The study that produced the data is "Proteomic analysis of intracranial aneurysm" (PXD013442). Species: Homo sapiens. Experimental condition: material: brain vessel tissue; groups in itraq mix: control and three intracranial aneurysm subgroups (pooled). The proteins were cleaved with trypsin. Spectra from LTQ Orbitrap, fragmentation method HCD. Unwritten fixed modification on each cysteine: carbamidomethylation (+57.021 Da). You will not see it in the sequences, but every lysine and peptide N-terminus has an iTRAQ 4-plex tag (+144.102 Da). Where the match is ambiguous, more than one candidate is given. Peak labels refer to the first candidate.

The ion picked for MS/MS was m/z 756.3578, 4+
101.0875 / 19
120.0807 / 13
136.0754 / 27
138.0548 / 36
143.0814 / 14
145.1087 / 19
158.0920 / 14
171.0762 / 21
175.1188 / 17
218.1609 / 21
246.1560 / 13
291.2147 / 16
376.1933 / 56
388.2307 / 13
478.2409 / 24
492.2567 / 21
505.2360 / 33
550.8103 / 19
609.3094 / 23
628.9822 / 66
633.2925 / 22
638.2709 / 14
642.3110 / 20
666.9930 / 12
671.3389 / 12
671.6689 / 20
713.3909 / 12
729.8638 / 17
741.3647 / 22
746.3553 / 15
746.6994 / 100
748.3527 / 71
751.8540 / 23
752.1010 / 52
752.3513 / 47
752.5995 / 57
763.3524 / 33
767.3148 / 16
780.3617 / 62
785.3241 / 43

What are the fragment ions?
{"120.0807": "imm(F)", "136.0754": "imm(Y)", "145.1087": "tag ion", "158.0920": "y1-NH3", "175.1188": "y1", "218.1609": "a1", "246.1560": "b1", "376.1933": "y3", "388.2307": "internal DK", "505.2360": "y4", "628.9822": "b12 3+", "633.2925": "y5", "638.2709": "b4-H2O", "642.3110": "b8 2+", "666.9930": "b13 3+", "671.3389": "y14 3+", "671.6689": "y14 3+ 13C", "713.3909": "internal PEKVD", "746.6994": "y16 3+", "748.3527": "b15 3+", "751.8540": "prec-H2O 4+", "752.1010": "prec-NH3 4+", "752.3513": "prec-NH3 4+ 13C", "752.5995": "prec-NH3 4+ 13C2", "763.3524": "y11 2+", "767.3148": "b5-H2O", "780.3617": "y6", "785.3241": "b5"}

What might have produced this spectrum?
TYCSEPEKVDKDNEDFQESNR, almost certain, 99%

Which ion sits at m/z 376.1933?
The m/z 376.1933 peak is y3, meaning the last 3 residues (SNR), charge 1+.

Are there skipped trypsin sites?
Yes, 2; the enzyme did not cut after K8 and K11.